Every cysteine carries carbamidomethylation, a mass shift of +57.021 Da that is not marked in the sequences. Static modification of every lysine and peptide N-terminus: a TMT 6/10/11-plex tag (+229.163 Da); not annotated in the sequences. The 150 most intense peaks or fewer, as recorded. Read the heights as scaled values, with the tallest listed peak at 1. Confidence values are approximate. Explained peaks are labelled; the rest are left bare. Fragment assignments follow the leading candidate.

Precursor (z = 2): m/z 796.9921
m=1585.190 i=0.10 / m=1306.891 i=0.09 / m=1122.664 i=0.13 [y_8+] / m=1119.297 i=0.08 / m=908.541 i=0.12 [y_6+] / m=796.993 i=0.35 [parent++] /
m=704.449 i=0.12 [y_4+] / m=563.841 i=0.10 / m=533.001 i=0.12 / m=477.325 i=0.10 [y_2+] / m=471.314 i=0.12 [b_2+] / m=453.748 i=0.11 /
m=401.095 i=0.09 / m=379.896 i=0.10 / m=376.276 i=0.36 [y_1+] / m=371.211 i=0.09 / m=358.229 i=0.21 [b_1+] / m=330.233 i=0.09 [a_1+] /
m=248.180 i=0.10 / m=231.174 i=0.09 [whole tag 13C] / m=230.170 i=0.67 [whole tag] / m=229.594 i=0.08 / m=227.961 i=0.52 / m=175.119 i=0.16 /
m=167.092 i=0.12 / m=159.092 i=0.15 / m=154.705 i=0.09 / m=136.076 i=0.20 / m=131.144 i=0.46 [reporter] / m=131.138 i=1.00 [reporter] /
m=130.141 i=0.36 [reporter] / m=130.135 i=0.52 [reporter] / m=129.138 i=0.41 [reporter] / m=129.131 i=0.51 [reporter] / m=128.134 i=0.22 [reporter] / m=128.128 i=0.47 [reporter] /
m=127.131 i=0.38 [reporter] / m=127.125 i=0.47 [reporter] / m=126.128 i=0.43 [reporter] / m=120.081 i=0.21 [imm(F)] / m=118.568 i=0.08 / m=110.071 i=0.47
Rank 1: QLTLGFNLTK
Est. probability: 99%
Runners-up: nothing close
Formula: C68[13C]8H127N15[15N]2O19; Error: -0.4 ppm; Share of listed intensity explained: 73%; Cleavages seen: 6 of 9; From protein: RE22315p (anon-21Ca, Q8SXU0); Protein positions: 136-145; Order taken from the database: T3-L4, G5-F6, N7-L8

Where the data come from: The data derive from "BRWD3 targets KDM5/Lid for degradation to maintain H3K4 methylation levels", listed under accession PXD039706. The sample under study is from Drosophila melanogaster. Recorded for this sample: material: embryos; time: 18-24 h after egg laying; extract: anti-HA immunoprecipitation; mixed conditions: BRWD3-HA IP and Oregon-R control IP, 3 replicates each. Proteins were digested with trypsin. The instrument was Orbitrap Fusion, and the fragmentation method was HCD.